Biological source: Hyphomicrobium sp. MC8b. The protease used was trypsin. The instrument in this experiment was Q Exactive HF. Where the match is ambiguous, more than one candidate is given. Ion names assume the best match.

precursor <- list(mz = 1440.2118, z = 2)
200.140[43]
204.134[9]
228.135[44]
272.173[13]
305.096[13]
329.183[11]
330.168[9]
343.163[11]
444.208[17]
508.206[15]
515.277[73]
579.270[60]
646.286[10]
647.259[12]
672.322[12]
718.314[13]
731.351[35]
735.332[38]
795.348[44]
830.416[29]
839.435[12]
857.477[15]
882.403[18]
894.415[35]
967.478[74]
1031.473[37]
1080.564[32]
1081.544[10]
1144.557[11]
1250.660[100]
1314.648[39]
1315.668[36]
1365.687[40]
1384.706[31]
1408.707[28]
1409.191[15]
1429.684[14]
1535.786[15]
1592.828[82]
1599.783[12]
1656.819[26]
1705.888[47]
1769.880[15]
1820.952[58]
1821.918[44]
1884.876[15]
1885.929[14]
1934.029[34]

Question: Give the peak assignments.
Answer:
mz,ion
579.270,y4
795.348,y6
894.415,y7
1031.473,y8
1144.557,y9
1314.648,y11
1429.684,y12
1599.783,y14
1656.819,y15
1769.880,y16
228.135,b2
329.183,b3
444.208,b4
735.332,b7
882.403,b8
515.277,y4-CH4SO
731.351,y6-CH4SO
830.416,y7-CH4SO
967.478,y8-CH4SO
1080.564,y9-CH4SO
1250.660,y11-CH4SO
1365.687,y12-CH4SO
1592.828,y15-CH4SO
646.286,b6-H2O
647.259,b6-NH3
718.314,b7-NH3
200.140,a2
330.168,int(ITD)
343.163,int(DLGG)

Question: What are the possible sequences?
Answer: NITDYGAFIDLGGIDGLLHVTDM(ox)AWR, probability 98%